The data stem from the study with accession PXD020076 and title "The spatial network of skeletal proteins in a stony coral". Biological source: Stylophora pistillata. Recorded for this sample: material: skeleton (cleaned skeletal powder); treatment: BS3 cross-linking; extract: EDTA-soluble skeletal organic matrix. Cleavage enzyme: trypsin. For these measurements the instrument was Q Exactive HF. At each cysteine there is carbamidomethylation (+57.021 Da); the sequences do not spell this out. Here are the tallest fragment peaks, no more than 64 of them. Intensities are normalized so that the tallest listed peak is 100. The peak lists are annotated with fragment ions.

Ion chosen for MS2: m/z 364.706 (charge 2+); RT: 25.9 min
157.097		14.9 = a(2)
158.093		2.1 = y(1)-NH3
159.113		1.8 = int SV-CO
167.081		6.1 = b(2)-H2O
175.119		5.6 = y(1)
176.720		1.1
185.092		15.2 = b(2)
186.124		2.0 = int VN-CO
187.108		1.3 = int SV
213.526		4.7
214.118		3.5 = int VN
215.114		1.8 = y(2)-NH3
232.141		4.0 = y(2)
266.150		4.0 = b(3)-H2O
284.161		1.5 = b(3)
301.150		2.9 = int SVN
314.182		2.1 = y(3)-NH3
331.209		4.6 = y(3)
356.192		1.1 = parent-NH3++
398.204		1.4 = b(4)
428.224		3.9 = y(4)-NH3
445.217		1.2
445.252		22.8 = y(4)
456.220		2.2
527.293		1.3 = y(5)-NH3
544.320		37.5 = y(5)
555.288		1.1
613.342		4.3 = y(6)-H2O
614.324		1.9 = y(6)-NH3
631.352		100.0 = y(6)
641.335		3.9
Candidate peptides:
* PSVNVGR - firm
Mods: none
Calculated monoisotopic mass: 727.3977 Da
Bonds covered: 6 of 6
Precursor neutral mass: 727.397 Da
Cleavage: one end was not made by the enzyme
Residues the ladder does not order: none